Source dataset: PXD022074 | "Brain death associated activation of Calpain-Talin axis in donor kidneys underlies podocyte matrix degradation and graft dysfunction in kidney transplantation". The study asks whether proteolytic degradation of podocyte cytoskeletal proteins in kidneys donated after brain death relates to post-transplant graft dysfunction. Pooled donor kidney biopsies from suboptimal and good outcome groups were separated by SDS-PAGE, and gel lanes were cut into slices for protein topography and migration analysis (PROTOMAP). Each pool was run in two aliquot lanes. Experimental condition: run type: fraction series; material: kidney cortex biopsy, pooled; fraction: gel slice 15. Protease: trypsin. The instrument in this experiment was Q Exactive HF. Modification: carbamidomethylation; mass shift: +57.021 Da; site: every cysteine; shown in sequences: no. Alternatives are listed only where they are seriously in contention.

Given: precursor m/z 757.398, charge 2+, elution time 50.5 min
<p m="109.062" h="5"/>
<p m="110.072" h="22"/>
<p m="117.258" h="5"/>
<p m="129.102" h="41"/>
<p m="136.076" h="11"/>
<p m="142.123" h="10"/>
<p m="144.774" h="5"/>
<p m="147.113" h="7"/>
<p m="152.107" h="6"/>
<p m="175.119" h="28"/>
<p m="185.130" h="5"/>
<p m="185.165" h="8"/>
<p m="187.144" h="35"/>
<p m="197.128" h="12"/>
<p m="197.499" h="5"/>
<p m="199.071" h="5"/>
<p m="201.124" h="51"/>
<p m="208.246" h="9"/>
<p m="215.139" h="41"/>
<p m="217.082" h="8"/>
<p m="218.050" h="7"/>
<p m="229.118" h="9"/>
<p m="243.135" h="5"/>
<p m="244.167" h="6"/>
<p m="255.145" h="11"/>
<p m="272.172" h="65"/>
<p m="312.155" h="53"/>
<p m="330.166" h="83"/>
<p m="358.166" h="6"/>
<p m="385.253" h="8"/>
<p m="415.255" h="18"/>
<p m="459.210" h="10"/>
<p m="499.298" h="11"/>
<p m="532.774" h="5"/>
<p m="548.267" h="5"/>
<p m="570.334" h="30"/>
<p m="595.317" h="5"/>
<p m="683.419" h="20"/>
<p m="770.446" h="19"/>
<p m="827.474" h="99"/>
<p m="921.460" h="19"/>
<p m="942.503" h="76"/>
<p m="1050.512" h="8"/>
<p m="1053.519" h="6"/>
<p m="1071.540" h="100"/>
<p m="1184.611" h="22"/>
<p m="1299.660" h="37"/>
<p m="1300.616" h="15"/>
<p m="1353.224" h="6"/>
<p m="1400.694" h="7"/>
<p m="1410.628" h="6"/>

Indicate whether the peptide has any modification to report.
Yes, the peptide bears deamidation on N6.

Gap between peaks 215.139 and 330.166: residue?
Gap 115.027: aspartate (D), residue mass 115.027.

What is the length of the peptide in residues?
14 residues.

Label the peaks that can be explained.
175.119 is y1 | 187.144 is a2 | 197.128 is b2-H2O | 199.071 is int. TD-H2O | 201.124 is int. SL | 215.139 is b2 | 217.082 is int. TD | 229.118 is int. DI | 243.135 is int. IE | 255.145 is y2-NH3 | 272.172 is y2 | 312.155 is b3-H2O | 330.166 is b3 | 385.253 is y3 | 459.210 is int. TDIE | 499.298 is y4 | 570.334 is y5 | 683.419 is y6 | 770.446 is y7 | 827.474 is y8 | 942.503 is y9 | 1053.519 is y10-H2O | 1071.540 is y10 | 1184.611 is y11 | 1299.660 is y12 | 1400.694 is y13

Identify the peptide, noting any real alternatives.
* ITDIEN[Deamidated]GSLANIPR (confidence 99%)

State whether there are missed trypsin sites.
Missed cleavages: none.

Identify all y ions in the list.
y1, y2, y3, y4, y5, y6, y7, y8, y9, y10, y11, y12 and y13.

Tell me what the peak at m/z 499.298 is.
The m/z 499.298 peak is y4, meaning the last 4 residues (NIPR), charge 1+.